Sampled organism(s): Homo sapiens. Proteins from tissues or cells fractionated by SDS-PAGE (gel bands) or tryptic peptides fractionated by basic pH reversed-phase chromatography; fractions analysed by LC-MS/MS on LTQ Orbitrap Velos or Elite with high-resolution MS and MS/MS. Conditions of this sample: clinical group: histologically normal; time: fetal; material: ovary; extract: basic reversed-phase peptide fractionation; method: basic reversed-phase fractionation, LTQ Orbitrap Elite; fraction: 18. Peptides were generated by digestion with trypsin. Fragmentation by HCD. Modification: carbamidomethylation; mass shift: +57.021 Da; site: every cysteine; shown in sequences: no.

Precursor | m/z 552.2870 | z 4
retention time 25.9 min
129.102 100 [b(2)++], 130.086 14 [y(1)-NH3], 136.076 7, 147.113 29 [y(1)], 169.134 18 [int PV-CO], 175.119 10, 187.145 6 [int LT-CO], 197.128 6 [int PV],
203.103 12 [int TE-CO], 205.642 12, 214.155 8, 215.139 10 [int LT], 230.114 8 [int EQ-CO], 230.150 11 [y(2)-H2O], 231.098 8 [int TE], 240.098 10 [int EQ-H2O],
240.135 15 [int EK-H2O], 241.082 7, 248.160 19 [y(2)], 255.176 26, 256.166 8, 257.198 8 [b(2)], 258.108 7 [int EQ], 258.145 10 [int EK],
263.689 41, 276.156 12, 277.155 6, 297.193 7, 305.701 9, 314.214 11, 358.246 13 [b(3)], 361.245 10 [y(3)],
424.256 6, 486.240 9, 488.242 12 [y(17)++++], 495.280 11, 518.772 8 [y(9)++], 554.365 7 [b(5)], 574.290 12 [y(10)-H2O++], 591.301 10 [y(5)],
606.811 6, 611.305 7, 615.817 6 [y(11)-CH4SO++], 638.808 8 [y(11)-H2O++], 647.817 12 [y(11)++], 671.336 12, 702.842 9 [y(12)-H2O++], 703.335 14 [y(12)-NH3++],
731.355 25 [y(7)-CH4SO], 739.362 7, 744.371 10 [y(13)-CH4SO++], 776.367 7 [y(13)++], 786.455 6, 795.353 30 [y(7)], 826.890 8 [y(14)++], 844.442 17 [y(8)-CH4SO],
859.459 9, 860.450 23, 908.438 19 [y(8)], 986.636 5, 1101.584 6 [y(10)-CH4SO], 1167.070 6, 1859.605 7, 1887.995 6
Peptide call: KKTPVTEQEEKLGM[Oxidation]DDLTK
Estimated confidence: 0.99
PTMs: oxidation on M14
Molecular formula: C93H160N24O35S
Calculated monoisotopic mass: 2205.1199 Da
Precursor error: -0.4 ppm
Explained intensity: 66%
Cleavages seen: 12 of 18
From protein: Sister chromatid cohesion protein PDS5 homolog B (PDS5B, Q9NTI5)
Precursor neutral mass: 2205.119 Da
Order not fixed by the main ion series: P4-V5, E7-Q8, G13-M14